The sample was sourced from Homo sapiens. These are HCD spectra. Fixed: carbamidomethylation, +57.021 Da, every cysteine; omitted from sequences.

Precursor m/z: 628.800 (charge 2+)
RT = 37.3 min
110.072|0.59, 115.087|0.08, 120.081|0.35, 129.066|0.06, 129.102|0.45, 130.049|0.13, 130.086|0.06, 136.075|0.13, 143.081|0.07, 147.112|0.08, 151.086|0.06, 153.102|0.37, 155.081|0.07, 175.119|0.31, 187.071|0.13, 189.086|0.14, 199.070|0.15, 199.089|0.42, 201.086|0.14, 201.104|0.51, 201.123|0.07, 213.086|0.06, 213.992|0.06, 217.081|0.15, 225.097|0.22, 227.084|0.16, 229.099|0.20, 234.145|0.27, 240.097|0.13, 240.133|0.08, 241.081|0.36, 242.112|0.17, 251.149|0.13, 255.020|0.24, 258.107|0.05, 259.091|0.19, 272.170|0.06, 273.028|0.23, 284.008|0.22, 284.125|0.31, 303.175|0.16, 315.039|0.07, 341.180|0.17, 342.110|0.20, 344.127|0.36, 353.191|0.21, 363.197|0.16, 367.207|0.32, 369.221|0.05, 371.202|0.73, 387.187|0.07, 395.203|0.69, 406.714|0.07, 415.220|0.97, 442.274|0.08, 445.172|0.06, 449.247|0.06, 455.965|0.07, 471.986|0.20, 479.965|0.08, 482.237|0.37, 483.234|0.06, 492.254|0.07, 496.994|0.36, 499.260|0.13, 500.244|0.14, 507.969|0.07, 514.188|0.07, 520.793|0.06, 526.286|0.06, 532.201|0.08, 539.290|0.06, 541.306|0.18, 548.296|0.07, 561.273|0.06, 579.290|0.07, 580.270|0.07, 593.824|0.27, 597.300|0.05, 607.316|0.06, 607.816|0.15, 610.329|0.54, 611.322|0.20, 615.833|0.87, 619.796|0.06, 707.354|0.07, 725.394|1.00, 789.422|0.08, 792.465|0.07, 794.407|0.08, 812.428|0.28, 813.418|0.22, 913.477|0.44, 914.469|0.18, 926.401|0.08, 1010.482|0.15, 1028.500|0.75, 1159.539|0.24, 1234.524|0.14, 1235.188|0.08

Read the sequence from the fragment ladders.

Since the precursor at m/z 628.800 has charge 2+, its neutral mass is 1255.585 Da.

y series, read from the C-terminus, starting from water plus a proton (19.018):
y1 147.112: +128.094 = K
y2 234.145: +87.033 = S
y3 371.202: +137.057 = H
y5 541.306: +170.104 = a gap that could be A + V, or G + L/I
y7 725.394: +184.088 = a gap that could be P + S
y8 812.428: +87.034 = S
y9 913.477: +101.049 = T
y10 1028.500: +115.023 = D
y11 1159.539: +131.039 = M
End of the y ladder to MH+: 97.05 = P

The b ions, taken from the N-terminus, build up from a proton (1.007):
b2 229.099: +228.092 = a gap that could be D + L/I, or E + V, or M + P, or N + N
b3 344.127: +115.028 = D
b4 445.172: +101.045 = T
b5 532.201: +87.029 = S

Putting the steps together: PMDTS(184.088 Da)(170.104 Da)HSK. This is not a full sequence.

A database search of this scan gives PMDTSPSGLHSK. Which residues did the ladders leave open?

184.088 Da is PS, whose residues add up to 184.085.
170.104 Da is GL, whose residues add up to 170.106.
Calculated mass 1255.587 Da; observed 1255.585 Da.

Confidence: secure, 99%
Interpreted peaks:
147.112 → y1
234.145 → y2
371.202 → y3
541.306 → y5
725.394 → y7
363.197 → y7²⁺
812.428 → y8
406.714 → y8²⁺
913.477 → y9
1028.500 → y10
1159.539 → y11
580.270 → y11²⁺
229.099 → b2
344.127 → b3
445.172 → b4
532.201 → b5
129.102 → y1-H2O
130.086 → y1-NH3
353.191 → y3-H2O
610.329 → y6-H2O
611.322 → y6-NH3
794.407 → y8-H2O
1010.482 → y10-H2O
514.188 → b5-H2O
201.104 → a2
619.796 → precursor-H2O²⁺
242.112 → internal PSG
395.203 → internal SGLH
492.254 → internal PSGLH
579.290 → internal PSGLHS
110.072 → Imm-H